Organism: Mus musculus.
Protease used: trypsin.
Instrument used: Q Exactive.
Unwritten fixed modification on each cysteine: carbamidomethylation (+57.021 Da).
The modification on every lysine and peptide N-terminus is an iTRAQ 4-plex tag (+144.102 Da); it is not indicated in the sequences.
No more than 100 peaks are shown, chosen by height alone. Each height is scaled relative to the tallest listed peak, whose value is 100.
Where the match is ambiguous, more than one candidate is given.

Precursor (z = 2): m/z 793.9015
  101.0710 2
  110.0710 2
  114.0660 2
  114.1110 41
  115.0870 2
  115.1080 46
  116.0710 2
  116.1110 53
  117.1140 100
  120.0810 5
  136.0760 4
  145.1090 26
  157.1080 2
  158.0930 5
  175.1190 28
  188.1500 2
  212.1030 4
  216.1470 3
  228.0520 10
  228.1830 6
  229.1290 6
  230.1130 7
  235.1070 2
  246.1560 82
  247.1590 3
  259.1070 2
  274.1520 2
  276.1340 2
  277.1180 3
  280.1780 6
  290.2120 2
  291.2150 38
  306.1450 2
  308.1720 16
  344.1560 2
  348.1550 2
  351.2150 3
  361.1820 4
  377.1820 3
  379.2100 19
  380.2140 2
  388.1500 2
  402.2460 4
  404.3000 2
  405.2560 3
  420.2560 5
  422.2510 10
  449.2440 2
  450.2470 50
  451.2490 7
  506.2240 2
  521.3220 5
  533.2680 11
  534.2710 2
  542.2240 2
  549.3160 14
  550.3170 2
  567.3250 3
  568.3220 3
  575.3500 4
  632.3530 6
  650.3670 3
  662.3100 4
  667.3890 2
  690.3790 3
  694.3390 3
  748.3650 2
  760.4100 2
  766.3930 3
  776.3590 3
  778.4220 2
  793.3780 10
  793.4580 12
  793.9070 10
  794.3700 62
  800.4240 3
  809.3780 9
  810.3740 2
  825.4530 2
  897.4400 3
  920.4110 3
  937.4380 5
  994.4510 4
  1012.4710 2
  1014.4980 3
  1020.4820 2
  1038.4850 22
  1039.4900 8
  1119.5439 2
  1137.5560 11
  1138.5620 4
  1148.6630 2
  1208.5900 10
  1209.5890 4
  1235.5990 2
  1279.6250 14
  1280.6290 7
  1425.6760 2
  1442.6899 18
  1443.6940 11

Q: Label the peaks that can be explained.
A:
175.1190: y1 +R
246.1560: y2 +A
361.1820: y3 +D
533.2680: y5 +AT
662.3100: y6 +E
809.3780: y7 +F
937.4380: y8 +Q
1038.4850: y9 +T
1137.5560: y10 +V
1208.5900: y11 +A
1279.6250: y12 +A
308.1720: b1 +Y
379.2100: b2 +A
450.2470: b3 +A
549.3160: b4 +V
650.3670: b5 +T
778.4220: b6 +Q
157.1080: y1-H2O
158.0930: y1-NH3
229.1290: y2-NH3
344.1560: y3-NH3
920.4110: y8-NH3
1020.4820: y9-H2O
1119.5439: y10-H2O
632.3530: b5-H2O
760.4100: b6-H2O
280.1780: a1
351.2150: a2
422.2510: a3
521.3220: a4
212.1030: int(TQ-H2O)
230.1130: int(TQ)
259.1070: int(FE-H2O)
276.1340: int(QF)
277.1180: int(FE)
348.1550: int(FEA)
377.1820: int(TQF)
506.2240: int(TQFE)
101.0710: immonium Q
120.0810: immonium F
136.0760: immonium Y
145.1090: whole tag
114.1110: reporter
115.1080: reporter
116.1110: reporter
117.1140: reporter
247.1590: y2 isotope
380.2140: b2 isotope
451.2490: b3 isotope
534.2710: y5 isotope
550.3170: b4 isotope
810.3740: y7 isotope
1039.4900: y9 isotope
1138.5620: y10 isotope
1209.5890: y11 isotope
1280.6290: y12 isotope

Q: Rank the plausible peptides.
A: YAAVTQFEATDAR
Match probability: 99%
Alternative assignments: none